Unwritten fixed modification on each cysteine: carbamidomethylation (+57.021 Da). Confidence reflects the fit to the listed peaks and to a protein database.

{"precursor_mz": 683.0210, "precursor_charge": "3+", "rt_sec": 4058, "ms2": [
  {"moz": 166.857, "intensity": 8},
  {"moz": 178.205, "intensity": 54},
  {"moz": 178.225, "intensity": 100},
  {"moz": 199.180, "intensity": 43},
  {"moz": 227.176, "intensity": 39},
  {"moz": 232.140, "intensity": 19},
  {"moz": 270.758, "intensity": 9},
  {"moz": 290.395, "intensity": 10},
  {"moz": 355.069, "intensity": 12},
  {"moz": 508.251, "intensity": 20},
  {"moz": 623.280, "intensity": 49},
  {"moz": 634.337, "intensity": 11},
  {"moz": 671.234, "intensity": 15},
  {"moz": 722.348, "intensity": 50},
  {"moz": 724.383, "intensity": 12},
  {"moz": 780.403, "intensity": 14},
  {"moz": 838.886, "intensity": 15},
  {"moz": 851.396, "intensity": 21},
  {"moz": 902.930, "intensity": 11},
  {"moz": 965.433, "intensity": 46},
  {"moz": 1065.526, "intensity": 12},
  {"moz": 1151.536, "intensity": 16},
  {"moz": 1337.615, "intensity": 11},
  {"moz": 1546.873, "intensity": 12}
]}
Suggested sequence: LLLEK(+114.04)NASVNEVDFEGR
Conf.: 0.99
Theoretical neutral mass: 2046.0382 Da
Mass error: +1.5 ppm
Share of listed intensity explained: 50%
Species: Homo sapiens
Measured neutral mass: 2046.041 Da
Order not shown by the fragments: L3-A7, S8-V9, F14-E15, G16-R17
Interpreted peaks:
232.140 y2
508.251 y4
623.280 y5
722.348 y6
851.396 y7
965.433 y8
1151.536 y10
227.176 b2
199.180 a2

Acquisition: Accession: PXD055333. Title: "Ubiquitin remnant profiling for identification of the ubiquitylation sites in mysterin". The material is from Homo sapiens. Experimental condition: strain: HEK293T; material: cells; genotype: mysterin ATPase mutant (K2426A/K2775A) overexpression; extract: K-ε-GG ubiquitin remnant peptide enrichment. Protease: trypsin. The fragmentation method was HCD, and the measurements were made on Orbitrap Fusion Lumos.